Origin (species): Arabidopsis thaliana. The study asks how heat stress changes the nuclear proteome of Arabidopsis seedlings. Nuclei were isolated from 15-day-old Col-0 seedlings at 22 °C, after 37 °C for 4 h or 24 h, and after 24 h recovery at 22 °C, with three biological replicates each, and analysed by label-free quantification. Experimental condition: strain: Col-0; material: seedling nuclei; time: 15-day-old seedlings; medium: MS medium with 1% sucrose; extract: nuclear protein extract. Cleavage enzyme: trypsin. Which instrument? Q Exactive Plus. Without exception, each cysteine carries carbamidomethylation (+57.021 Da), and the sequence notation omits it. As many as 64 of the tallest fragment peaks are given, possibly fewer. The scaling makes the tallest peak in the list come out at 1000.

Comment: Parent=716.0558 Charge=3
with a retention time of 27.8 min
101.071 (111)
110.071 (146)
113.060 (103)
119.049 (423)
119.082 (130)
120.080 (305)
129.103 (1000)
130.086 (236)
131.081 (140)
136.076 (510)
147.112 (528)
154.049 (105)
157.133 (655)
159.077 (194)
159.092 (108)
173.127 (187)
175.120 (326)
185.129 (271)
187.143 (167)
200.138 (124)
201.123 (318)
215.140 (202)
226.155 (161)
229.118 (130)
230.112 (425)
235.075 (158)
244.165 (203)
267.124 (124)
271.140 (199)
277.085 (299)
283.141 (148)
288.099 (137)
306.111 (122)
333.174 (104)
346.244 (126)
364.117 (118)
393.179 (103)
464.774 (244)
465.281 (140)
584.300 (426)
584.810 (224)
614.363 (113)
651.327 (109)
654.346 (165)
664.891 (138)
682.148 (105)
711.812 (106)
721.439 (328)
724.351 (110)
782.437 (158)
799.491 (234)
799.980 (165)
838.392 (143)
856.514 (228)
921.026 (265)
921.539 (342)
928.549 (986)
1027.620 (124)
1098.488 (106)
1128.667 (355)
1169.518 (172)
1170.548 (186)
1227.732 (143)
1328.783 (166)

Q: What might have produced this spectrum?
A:
1. ASM(ox)ENGVLTVTVPKVEEAKK (99%)

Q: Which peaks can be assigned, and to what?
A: 129.10 is y1-H2O, 130.09 is y1-NH3, 131.08 is a2, 147.11 is y1, 159.08 is b2, 271.14 is internal NGV, 288.10 is b3-H2O, 306.11 is b3, 346.24 is y3, 364.12 is internal SM(ox)E, 464.77 is y8++, 614.36 is y11++, 654.35 is internal PKVEEA, 664.89 is y12++, 721.44 is y13++, 799.49 is y15++, 856.51 is y16++, 921.03 is y17++, 928.55 is y8, 1027.62 is y9, 1128.67 is y10, 1227.73 is y11, 1328.78 is y12

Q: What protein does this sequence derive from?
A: 17.8 kDa class I heat shock protein (HSP17.8, Q9LNW0), residues 127 to 146.

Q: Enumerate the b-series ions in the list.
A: b2 and b3.